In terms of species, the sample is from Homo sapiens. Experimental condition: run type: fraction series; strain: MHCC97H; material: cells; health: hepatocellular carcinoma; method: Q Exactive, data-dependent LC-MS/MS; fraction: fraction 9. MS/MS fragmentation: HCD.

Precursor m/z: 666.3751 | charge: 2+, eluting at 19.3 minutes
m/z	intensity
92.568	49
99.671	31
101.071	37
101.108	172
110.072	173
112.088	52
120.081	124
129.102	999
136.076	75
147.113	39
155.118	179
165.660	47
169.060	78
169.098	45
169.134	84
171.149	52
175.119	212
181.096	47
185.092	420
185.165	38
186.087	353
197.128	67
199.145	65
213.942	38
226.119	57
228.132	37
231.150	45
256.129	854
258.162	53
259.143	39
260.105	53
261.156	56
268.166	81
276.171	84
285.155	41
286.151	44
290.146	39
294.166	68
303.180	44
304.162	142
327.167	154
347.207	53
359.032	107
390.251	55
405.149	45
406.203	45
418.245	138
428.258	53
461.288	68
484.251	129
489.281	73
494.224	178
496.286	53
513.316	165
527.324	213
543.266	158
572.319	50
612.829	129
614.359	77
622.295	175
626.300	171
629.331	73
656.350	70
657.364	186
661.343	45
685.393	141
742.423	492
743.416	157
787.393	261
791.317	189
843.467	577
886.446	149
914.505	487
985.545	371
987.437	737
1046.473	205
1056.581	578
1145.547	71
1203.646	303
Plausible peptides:
#1 KFAAATGATPIAGR [0.99]
PTMs: none; Chemical formula: C59H98N18O17; Theoretical neutral mass: 1330.7357 Da; Precursor mass error: -0.1 ppm; Matched intensity: 38%; Bond coverage: 11 of 13
Fragment assignments: 101.108 [a1]; 112.088 [Imm-R-NH3]; 120.081 [Imm-F]; 175.119 [y1]; 258.162 [b2-H2O]; 259.143 [b2-NH3]; 276.171 [b2]; 286.151 [y3-NH3]; 303.180 [y3]; 327.167 [internal-GATP]; 347.207 [b3]; 390.251 [a4]; 418.245 [b4]; 461.288 [a5]; 489.281 [b5]; 496.286 [y5-NH3]; 513.316 [y5]; 572.319 [b6-H2O]; 614.359 [y6]; 657.364 [precursor-H2O 2+]; 685.393 [y7]; 742.423 [y8]; 843.467 [y9]; 914.505 [y10]; 985.545 [y11]; 1056.581 [y12]; 1203.646 [y13]